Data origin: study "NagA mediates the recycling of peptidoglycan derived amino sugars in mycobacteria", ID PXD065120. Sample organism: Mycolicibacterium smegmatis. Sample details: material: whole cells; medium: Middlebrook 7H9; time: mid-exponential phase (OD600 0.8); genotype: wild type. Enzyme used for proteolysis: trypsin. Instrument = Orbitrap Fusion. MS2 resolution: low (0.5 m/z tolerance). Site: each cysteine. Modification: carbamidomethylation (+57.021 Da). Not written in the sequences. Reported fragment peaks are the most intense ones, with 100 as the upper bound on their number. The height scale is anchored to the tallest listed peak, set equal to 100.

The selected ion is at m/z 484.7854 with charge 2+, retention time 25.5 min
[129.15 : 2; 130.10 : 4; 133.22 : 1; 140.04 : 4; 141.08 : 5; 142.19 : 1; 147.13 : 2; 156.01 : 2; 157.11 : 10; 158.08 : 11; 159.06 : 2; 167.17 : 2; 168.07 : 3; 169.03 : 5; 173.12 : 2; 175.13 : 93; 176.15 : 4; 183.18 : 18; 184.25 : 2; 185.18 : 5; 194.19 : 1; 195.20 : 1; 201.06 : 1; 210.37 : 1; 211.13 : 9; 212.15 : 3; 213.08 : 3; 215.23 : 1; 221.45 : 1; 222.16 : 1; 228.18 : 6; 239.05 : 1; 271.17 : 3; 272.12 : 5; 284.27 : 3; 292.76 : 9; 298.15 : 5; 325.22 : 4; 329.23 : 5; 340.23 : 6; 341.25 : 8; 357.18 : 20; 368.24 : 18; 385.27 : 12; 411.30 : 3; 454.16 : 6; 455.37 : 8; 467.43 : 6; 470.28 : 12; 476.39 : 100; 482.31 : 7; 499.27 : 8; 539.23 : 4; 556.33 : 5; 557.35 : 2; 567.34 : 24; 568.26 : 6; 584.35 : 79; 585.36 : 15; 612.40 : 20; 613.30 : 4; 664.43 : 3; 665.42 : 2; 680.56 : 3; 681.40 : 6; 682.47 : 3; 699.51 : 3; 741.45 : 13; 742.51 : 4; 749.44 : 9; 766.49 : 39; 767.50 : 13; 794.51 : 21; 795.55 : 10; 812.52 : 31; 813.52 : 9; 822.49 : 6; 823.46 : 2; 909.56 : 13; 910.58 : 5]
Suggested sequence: RAEINPLR
Probability: 99%
Calculated mass: 967.5563 Da | Precursor error: -0.1 ppm | Matched intensity: 65%
Fragment ions:
y1 +R: 175.13
y3 +PL: 385.27
y4 +N: 499.27
y5 +I: 612.40
y6 +E: 741.45
y7 +A: 812.52
b2 +RA: 228.18
b3 +E: 357.18
b4 +I: 470.28
b5 +N: 584.35
b5++: 292.76
b6 +P: 681.40
b7 +L: 794.51
y1-H2O: 157.11
y1-NH3: 158.08
y2-NH3: 271.17
y3-NH3: 368.24
y4-NH3: 482.31
b2-NH3: 211.13
b3-NH3: 340.23
b5-NH3: 567.34
b6-NH3: 664.43
a1: 129.15
a3: 329.23
a5: 556.33
a7: 766.49
b5-NH3 isotope: 568.26
b5 isotope: 585.36
y5 isotope: 613.30
b6 isotope: 682.47
y6 isotope: 742.51
b7 isotope: 795.55
y7 isotope: 813.52